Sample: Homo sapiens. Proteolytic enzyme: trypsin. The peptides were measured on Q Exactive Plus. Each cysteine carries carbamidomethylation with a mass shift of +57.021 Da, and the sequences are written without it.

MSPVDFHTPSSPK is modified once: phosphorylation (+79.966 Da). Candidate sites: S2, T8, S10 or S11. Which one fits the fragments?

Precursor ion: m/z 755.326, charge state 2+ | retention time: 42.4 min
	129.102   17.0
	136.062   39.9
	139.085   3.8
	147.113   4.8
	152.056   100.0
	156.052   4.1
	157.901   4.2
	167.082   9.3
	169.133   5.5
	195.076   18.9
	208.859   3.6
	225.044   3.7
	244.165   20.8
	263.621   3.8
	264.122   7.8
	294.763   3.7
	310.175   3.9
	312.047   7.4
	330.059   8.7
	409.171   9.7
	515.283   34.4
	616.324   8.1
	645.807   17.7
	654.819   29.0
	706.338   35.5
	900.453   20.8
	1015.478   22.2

The modification resides on S2; written in full, MS[Phospho]PVDFHTPSSPK. Judged by y6 at 616.324, y8 at 900.453 and y9 at 1015.478, the fit is to S2 and not to T8. The site that agrees with y5 at 515.283, y8 at 900.453 and y9 at 1015.478 is S2 and not S10. Modification at S2 explains y5 at 515.283, y8 at 900.453 and y9 at 1015.478; modification at S11 does not.

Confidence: 99%
What each peak is: y1 = 147.113, y2 = 244.165, y5 = 515.283, y6 = 616.324, y8 = 900.453, y9 = 1015.478, y1-H2O = 129.102, p-H3PO4++ = 706.338